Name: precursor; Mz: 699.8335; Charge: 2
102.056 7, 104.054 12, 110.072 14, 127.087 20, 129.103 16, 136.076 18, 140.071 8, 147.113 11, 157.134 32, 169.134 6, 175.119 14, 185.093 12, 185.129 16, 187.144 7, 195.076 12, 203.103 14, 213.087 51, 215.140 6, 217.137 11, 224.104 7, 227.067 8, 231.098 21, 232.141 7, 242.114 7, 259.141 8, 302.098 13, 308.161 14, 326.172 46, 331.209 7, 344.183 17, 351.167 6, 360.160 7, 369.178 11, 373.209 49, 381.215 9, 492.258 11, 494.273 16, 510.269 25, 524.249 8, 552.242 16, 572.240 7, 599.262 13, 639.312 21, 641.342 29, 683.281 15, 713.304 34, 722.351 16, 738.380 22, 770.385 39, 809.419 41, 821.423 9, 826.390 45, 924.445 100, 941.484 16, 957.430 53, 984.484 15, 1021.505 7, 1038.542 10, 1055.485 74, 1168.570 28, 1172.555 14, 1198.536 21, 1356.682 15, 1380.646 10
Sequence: ETLMDAVEHPEK - almost certain, 99%
Chemical formula: C59H95N15O22S
Error: +2.0 ppm
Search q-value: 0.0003
Protein: Autonomous glycyl radical cofactor (grcA, A0A7H8UED2)
Protein's organism: Enterobacter cloacae
Residues whose order the peaks leave open: E1-T2, P10-E11
What each peak is:
102.056 7 [a1], 104.054 12 [M immonium], 110.072 14 [H immonium], 127.087 20 [n/a], 129.103 16 [y1-18], 136.076 18 [n/a], 140.071 8 [n/a], 147.113 11 [y1], 157.134 32 [n/a], 169.134 6 [n/a], 175.119 14 [n/a], 185.093 12 [n/a], 185.129 16 [n/a], 187.144 7 [internal TL-28], 195.076 12 [n/a], 203.103 14 [a2], 213.087 51 [b2-18], 215.140 6 [internal TL], 217.137 11 [n/a], 224.104 7 [n/a], 227.067 8 [n/a], 231.098 21 [b2], 232.141 7 [n/a], 242.114 7 [n/a], 259.141 8 [n/a], 302.098 13 [n/a], 308.161 14 [n/a], 326.172 46 [b3-18], 331.209 7 [n/a], 344.183 17 [b3], 351.167 6 [n/a], 360.160 7 [internal LMD], 369.178 11 [n/a], 373.209 49 [y3], 381.215 9 [n/a], 492.258 11 [y4-18], 494.273 16 [n/a], 510.269 25 [y4], 524.249 8 [n/a], 552.242 16 [n/a], 572.240 7 [b5-18], 599.262 13 [n/a], 639.312 21 [y5], 641.342 29 [n/a], 683.281 15 [n/a], 713.304 34 [n/a], 722.351 16 [n/a], 738.380 22 [y6], 770.385 39 [n/a], 809.419 41 [y7], 821.423 9 [n/a], 826.390 45 [n/a], 924.445 100 [y8], 941.484 16 [n/a], 957.430 53 [n/a], 984.484 15 [n/a], 1021.505 7 [n/a], 1038.542 10 [n/a], 1055.485 74 [y9], 1168.570 28 [y10], 1172.555 14 [n/a], 1198.536 21 [n/a], 1356.682 15 [n/a], 1380.646 10 [n/a]

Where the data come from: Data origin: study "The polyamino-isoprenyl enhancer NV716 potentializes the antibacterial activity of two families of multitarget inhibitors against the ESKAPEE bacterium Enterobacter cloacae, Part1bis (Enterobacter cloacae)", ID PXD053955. In terms of species, the sample is from Enterobacter cloacae. Experimental condition: strain: ATCC 23355; material: cell lysate; extract: streptavidin enrichment of click-labelled proteins. Peptides were generated by digestion with trypsin. The instrument used was Q Exactive Plus. Peaks come from MaxQuant's processed lists, in which most multiply charged fragments are given as 1+.